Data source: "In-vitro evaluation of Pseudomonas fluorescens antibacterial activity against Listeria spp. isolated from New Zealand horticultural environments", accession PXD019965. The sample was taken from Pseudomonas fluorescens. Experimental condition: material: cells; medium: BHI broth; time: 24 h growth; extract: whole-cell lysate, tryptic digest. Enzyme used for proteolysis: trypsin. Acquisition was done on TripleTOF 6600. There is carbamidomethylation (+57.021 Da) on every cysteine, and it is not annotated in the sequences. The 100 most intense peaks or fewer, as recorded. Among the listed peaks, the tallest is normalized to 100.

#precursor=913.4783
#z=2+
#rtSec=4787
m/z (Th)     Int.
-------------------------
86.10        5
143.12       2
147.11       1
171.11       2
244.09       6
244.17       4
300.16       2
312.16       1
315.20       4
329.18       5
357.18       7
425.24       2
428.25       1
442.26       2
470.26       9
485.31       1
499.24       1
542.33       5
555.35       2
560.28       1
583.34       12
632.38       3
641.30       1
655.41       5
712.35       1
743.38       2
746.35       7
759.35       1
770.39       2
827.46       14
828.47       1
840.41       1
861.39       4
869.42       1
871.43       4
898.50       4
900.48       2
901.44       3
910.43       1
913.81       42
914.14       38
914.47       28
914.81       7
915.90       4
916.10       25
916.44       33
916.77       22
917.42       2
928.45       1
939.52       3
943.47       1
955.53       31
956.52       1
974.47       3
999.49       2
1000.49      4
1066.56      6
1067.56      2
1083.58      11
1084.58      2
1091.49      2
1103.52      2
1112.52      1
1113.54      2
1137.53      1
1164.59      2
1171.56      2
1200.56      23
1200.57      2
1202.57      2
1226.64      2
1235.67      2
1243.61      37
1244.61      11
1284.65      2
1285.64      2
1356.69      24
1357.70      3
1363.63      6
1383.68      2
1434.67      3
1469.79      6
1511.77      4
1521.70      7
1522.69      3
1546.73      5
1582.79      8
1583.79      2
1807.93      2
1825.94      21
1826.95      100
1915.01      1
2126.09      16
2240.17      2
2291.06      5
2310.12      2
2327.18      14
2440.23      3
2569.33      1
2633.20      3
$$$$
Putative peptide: AGDILLCQGAGDIGGLAPK, 0.99
Modifications: only the fixed ones | Formula: C78H132N22O26S | Calculated mass: 1824.9404 Da | Error: +0.9 ppm
Annotated peaks: 86.10 = immonium L/I, 147.11 = y1, 244.09 = b3, 244.17 = y2, 315.20 = y3, 329.18 = a4, 357.18 = b4, 442.26 = a5, 470.26 = b5, 485.31 = y5, 542.33 = y6, 555.35 = a6, 583.34 = b6, 655.41 = y7, 743.38 = b7, 827.46 = y9, 871.43 = b8, 898.50 = y10, 910.43 = b9-H2O, 928.45 = b9, 955.53 = y11, 956.52 = y11 isotope, 999.49 = b10, 1066.56 = y12-NH3, 1067.56 = y12-NH3 isotope, 1083.58 = y12, 1084.58 = y12 isotope, 1171.56 = b12, 1243.61 = y13, 1244.61 = y13 isotope, 1284.65 = b13, 1285.64 = b13 isotope, 1356.69 = y14, 1357.70 = y14 isotope, 1469.79 = y15, 1511.77 = b16, 1582.79 = b17, 1583.79 = b17 isotope, 1825.94 = p